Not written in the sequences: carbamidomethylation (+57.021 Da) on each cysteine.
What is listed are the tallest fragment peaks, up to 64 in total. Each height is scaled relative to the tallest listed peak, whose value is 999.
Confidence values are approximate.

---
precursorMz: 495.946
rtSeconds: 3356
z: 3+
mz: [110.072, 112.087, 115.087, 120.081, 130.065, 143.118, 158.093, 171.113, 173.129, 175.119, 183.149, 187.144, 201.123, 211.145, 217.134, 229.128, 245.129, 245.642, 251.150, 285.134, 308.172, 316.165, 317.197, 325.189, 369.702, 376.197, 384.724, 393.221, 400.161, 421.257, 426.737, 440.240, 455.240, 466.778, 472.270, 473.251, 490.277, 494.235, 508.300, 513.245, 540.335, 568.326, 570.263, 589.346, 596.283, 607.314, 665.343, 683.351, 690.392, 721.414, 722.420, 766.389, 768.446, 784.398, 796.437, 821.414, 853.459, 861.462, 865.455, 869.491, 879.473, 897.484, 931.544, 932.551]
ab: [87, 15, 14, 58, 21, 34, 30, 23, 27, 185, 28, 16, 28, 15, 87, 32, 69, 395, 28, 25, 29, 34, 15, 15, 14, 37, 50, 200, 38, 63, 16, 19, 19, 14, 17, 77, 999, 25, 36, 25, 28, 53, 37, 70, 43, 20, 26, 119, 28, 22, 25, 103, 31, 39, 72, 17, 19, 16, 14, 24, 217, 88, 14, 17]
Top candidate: LGLHFDLTVPFAR (prob. 0.99)
Modified residues: none | Intensity explained: 83% | Cleavages seen: 9 of 12 | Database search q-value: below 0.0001 | Protein: Histidine--tRNA ligase (hisS, Q0RDU0) | Organism: Frankia alni
Assigned peaks:
* 110.072 = immonium H
* 112.087 = immonium R-NH3
* 120.081 = immonium F
* 143.118 = a(2)
* 158.093 = y(1)-NH3
* 171.113 = b(2)
* 173.129 = int TV-CO
* 175.119 = y(1)
* 201.123 = int TV
* 217.134 = int PF-CO
* 229.128 = y(2)-NH3
* 245.129 = int PF
* 245.642 = y(4) 2+
* 251.150 = int LH
* 285.134 = int HF
* 308.172 = int GLH
* 316.165 = int PFA
* 376.197 = y(3)-NH3
* 393.221 = y(3)
* 400.161 = int HFD
* 421.257 = b(4)
* 440.240 = b(8)-H2O 2+
* 455.240 = int GLHF
* 472.270 = y(4)-H2O
* 473.251 = y(4)-NH3
* 490.277 = y(4)
* 513.245 = int LHFD
* 568.326 = b(5)
* 589.346 = y(5)
* 665.343 = b(6)-H2O
* 683.351 = b(6)
* 690.392 = y(6)
* 768.446 = a(7)
* 796.437 = b(7)
* 869.491 = a(8)
* 879.473 = b(8)-H2O
* 897.484 = b(8)

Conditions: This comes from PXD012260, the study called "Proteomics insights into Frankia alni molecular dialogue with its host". The specimen is from Frankia alni ACN14a. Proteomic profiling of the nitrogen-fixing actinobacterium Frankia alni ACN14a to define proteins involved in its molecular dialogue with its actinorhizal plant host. Recorded for this sample: strain: ACN14a. Proteolytic enzyme: trypsin. Which instrument? Q Exactive.